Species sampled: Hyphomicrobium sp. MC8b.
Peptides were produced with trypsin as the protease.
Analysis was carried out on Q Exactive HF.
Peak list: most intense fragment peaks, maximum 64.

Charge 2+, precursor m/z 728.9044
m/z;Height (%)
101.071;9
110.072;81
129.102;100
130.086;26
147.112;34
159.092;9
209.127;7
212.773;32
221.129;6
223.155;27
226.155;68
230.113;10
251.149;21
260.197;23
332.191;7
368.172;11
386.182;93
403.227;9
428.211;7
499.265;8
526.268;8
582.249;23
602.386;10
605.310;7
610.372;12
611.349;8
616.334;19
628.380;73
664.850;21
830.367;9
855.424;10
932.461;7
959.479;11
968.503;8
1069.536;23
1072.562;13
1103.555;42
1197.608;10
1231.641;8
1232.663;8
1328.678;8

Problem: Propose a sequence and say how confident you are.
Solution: KPKGEAEDLTQIK
Probability correct: 0.99

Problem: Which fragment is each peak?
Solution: y1 147.112; y2 260.197; y5 602.386; y10 1103.555; y11 1231.641; y11^2+ 616.334; y12^2+ 664.850; b2 226.155; b6 611.349; b8 855.424; b8^2+ 428.211; b9 968.503; b10 1069.536; b11 1197.608; y1-H2O 129.102; y1-NH3 130.086; b2-NH3 209.127; b10-H2O^2+ 526.268; immonium Q 101.071